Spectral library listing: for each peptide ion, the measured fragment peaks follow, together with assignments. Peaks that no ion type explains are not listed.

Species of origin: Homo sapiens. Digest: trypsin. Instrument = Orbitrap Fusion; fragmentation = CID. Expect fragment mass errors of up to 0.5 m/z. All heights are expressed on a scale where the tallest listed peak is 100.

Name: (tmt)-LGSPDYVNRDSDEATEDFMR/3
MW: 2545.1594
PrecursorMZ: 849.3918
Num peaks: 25
343.43 3 b1
453.38 31 y3
454.38 5 y3 isotope
487.39 7 b3
568.44 8 y4
674.14 21 b10++
697.42 2 y5
699.48 64 b5
700.67 8 b5 isotope
717.38 3 b11++
775.17 91 b12++
798.14 8 y6
839.53 7 b13++
869.32 10 y7
874.99 7 b14++
924.67 100 y15++
961.39 7 b7
990.26 9 b16++
998.30 46 y8
1030.41 8 y17++
1038.94 8 b17-NH3++ or b17-H2O++
1047.64 92 b17++
1102.46 16 y19++
1121.01 10 b18++
1186.78 18 b19++
Posterior probability: 0.99

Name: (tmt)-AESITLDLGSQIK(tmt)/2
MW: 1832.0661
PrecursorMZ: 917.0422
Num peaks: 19
376.34 34 y1
430.16 19 b2
489.43 20 y2
517.28 18 b3
617.27 12 y3
630.33 15 b4
713.45 11 b5-H2O
731.28 35 b5
761.45 33 y5
826.38 16 b6-H2O
844.40 14 b6
874.48 82 y6
908.35 34 precursor-H2O++
959.47 100 b7
989.56 45 y7
1203.55 38 y9
1216.68 16 b10
1403.68 12 y11
1457.82 21 b12
Posterior probability: 0.99

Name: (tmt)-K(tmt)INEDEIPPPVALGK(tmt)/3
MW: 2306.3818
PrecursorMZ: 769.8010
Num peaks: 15
433.37 10 y2
456.03 22 y7++
504.76 100 y8++
594.63 34 b6++
617.40 8 y4
618.30 2 y4 isotope
651.16 77 b7++
699.68 27 b8++
813.36 12 y6
910.38 14 y7
911.44 9 y7 isotope
1007.33 25 y8
1008.37 19 y8 isotope
1300.47 34 b7
1301.51 32 b7 isotope
Posterior probability: 0.99